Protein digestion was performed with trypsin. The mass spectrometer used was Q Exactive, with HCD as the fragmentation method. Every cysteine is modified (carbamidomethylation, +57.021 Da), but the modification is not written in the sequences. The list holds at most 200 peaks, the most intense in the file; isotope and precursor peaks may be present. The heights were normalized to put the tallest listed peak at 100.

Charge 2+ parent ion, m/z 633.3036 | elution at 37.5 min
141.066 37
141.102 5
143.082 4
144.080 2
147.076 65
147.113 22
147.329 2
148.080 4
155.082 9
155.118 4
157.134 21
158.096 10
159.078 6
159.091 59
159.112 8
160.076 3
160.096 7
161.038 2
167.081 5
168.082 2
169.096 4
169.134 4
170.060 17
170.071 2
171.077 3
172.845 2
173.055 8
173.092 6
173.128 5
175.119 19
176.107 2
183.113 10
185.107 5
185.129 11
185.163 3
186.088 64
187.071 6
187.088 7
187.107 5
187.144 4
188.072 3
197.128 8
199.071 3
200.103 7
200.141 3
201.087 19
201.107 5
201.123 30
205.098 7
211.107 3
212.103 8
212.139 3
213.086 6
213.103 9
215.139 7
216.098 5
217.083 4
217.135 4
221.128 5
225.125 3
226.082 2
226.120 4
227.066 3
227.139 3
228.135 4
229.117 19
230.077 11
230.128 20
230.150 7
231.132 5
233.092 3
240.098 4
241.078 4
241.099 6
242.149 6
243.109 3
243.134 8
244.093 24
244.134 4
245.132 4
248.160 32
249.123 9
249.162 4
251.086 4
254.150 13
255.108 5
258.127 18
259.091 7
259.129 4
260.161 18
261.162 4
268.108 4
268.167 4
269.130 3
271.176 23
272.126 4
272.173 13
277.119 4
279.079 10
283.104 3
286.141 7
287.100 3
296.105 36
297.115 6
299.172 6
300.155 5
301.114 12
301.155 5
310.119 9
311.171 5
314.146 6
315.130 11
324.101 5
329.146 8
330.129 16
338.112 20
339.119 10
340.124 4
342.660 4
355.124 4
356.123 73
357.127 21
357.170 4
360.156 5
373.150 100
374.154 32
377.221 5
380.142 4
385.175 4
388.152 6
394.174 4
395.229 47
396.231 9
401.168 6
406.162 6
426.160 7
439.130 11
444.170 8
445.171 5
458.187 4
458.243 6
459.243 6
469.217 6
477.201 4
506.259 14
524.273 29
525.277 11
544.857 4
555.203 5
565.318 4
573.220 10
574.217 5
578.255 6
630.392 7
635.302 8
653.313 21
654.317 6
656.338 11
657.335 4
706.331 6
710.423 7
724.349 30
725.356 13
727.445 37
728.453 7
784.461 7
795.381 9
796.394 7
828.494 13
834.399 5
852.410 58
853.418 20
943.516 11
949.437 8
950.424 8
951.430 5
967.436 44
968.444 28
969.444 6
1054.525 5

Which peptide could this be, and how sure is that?
GGALDGAAEEFTK (0.99)

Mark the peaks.
  186.088 b3
  852.410 y8
  395.229 y3
  967.436 y9
  248.160 y2
  724.349 y6
  524.273 y4
  968.444 y9 iso1
  244.093 internal DGA
  271.176 a4
  147.113 y1
  653.313 y5
  853.418 y8 iso1
  330.129 internal AEE
  506.259 y4-H2O
  725.356 y6 iso1
  315.130 internal DGAA
  525.277 y4 iso1
  795.381 y7
  396.231 y3 iso1
  329.146 internal GAAE
  635.302 y5-H2O
  230.150 y2-H2O
  286.141 internal LDG
  200.103 internal GAA
  406.162 internal EEF
  969.444 y9 iso2
  299.172 b4
  654.317 y5 iso1
  401.168 internal AAEE
  388.152 internal EEF-H2O
  242.149 internal GAL
  377.221 y3-H2O
  300.155 internal ALD
  834.399 y8-H2O
  249.162 y2 iso1
  272.126 internal AAE
  477.201 internal AEEF